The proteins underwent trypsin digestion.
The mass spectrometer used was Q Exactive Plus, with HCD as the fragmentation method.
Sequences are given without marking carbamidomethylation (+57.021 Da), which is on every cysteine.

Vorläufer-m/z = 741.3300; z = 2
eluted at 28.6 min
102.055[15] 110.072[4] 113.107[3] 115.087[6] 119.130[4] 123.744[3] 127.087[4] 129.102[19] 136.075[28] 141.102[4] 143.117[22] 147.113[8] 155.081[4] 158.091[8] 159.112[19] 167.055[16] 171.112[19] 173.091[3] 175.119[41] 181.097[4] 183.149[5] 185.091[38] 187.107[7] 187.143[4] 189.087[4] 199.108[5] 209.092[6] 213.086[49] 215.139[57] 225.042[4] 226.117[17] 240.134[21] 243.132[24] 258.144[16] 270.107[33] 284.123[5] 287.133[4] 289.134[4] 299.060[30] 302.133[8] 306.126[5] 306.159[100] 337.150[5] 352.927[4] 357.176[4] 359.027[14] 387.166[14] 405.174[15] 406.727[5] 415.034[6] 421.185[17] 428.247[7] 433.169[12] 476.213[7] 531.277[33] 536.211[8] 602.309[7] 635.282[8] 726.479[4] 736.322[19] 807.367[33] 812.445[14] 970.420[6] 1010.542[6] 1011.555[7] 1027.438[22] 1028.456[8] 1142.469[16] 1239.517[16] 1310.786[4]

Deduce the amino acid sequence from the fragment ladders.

For the precursor at m/z 741.3300 in charge state 2+, the neutral mass is 1480.645 Da.

y fragments, read from the C-terminus, starting with one water and one proton (19.018):
y1 175.119: +156.101 = R
y2 306.159: +131.040 = M
y3 421.185: +115.026 = D
y4 536.211: +115.026 = D
y5 635.282: +99.071 = V
y6 736.322: +101.040 = T
y7 807.367: +71.045 = A
y8 970.420: +163.053 = Y
y9 1027.438: +57.018 = G
y10 1142.469: +115.031 = D
y11 1239.517: +97.048 = P
Between the last y ion and the whole peptide (MH+): 242.14 = a gap that may be E + L/I, or K + N (this step gives no order)

Reading, N- to C-terminus: [242.14]PDGYATVDDMR (unresolved stretches are given as masses).

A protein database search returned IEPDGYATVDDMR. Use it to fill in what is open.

The gap of 242.14 is IE, calculated 242.127.
Calculated mass 1480.650 Da; observed 1480.645 Da.

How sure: 99%
Annotated peaks: 102.055 imm E, 136.075 imm Y, 155.081 int AT-H2O, 158.091 y1-NH3, 173.091 int AT, 175.119 y1, 185.091 int PD-CO, 213.086 int PD, 215.139 a2, 243.132 b2, 270.107 int PDG, 289.134 y2-NH3, 306.159 y2, 421.185 y3, 433.169 int PDGY, 536.211 y4, 635.282 y5, 736.322 y6, 807.367 y7, 970.420 y8, 1027.438 y9, 1142.469 y10, 1239.517 y11